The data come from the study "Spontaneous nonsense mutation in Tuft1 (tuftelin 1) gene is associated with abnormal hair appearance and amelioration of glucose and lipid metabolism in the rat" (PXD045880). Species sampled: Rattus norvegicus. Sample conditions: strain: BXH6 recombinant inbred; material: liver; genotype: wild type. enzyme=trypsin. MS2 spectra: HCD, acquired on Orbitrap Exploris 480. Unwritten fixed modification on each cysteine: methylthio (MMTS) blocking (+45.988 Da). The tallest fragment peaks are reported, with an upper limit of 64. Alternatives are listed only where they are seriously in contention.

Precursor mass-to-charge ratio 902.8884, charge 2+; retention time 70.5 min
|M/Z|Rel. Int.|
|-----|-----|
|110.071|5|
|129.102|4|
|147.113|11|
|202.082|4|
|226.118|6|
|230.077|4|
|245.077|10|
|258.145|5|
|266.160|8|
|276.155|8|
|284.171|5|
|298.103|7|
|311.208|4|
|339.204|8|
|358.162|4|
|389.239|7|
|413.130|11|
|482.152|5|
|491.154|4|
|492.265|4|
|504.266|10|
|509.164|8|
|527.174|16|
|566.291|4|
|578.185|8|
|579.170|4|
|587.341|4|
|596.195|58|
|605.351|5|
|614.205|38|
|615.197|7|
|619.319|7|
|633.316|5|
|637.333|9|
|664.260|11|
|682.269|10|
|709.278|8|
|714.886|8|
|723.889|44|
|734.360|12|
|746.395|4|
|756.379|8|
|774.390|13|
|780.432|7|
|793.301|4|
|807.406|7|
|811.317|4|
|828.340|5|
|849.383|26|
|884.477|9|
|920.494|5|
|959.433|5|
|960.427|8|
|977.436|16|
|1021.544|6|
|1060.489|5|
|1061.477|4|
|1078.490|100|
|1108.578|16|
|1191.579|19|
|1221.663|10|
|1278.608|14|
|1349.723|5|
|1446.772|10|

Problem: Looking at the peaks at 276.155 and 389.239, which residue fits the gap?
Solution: Taking the difference yields 113.084, in agreement with leucine or isoleucine (L/I), residue mass 113.084.

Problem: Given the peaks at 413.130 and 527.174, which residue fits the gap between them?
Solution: Gap of 114.044 observed, consistent with residue mass 114.043 for asparagine (N).

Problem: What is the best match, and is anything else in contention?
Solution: (-17.03)-QGEDNSITQDTEDLEK
Probability: 99%

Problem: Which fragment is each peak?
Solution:
ion	m/z
y1-H2O	129.102
y1	147.113
int. NS	202.082
int. DN	230.077
int. ED	245.077
y2-H2O	258.145
y2	276.155
b3	298.103
int. EDL	358.162
y3	389.239
b4	413.130
y4	504.266
b5-H2O	509.164
b5	527.174
b6-H2O	596.195
b6	614.205
b7-H2O	709.278
y6	734.360
b8-NH3	811.317
b8	828.340
y7	849.383
y8-H2O	959.433
y8	977.436
y9-H2O	1060.489
y9	1078.490
y10	1191.579
y11	1278.608